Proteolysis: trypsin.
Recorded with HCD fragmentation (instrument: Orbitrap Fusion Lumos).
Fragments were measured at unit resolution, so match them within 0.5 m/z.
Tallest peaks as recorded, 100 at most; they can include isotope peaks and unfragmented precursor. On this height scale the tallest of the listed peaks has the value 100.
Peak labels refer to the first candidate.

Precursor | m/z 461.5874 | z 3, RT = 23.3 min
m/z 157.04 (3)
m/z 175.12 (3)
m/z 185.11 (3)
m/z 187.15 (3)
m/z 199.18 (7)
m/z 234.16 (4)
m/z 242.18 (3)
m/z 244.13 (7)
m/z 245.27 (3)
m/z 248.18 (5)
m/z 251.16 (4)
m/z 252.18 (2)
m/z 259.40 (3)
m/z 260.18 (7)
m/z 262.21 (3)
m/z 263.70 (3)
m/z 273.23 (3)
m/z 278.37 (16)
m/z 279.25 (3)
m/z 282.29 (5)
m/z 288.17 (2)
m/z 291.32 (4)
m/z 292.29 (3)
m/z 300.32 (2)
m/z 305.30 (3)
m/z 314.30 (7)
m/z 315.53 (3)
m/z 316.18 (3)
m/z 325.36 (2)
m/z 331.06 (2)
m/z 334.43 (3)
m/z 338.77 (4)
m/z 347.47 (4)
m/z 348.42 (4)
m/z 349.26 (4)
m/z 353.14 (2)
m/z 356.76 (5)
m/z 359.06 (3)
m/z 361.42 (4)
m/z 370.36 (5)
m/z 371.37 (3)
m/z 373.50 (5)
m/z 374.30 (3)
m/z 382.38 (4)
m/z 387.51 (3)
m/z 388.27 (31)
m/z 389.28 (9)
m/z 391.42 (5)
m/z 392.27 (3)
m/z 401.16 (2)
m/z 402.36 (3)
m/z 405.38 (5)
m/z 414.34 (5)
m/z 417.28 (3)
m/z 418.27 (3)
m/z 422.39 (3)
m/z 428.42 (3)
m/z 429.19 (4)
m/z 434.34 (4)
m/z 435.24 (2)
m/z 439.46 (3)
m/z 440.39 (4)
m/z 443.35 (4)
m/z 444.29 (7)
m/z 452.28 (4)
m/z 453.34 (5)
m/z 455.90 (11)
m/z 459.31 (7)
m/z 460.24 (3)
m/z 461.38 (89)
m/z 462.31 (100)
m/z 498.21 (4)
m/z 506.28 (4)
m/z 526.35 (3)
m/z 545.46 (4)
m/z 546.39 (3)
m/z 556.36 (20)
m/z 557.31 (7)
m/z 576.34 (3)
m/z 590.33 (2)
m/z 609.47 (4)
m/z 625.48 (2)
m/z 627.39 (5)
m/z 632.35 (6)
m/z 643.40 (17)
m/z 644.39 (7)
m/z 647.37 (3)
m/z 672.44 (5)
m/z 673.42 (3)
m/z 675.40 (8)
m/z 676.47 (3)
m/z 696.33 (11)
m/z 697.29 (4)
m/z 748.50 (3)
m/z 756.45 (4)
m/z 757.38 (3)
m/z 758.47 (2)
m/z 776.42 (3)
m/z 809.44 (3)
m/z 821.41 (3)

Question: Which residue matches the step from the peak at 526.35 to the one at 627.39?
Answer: A gap of 101.04 fits threonine (T), residue mass 101.05.

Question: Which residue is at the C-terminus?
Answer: The residue is lysine (K).

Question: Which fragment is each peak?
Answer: 234.16 -> y2, 388.27 -> y4, 459.31 -> y5, 556.36 -> y6, 643.40 -> y7, 756.45 -> y8, 526.35 -> b4, 627.39 -> b5, 414.34 -> b7^2, 273.23 -> y3-H2O, 248.18 -> a2, 455.90 -> p-H2O^3, 460.24 -> y5 isotope, 557.31 -> y6 isotope, 644.39 -> y7 isotope

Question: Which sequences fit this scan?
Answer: M(+15.99)KLHTLSPAPGSK, very high, 98%

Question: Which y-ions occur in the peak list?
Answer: y2, y4, y5, y6, y7 and y8.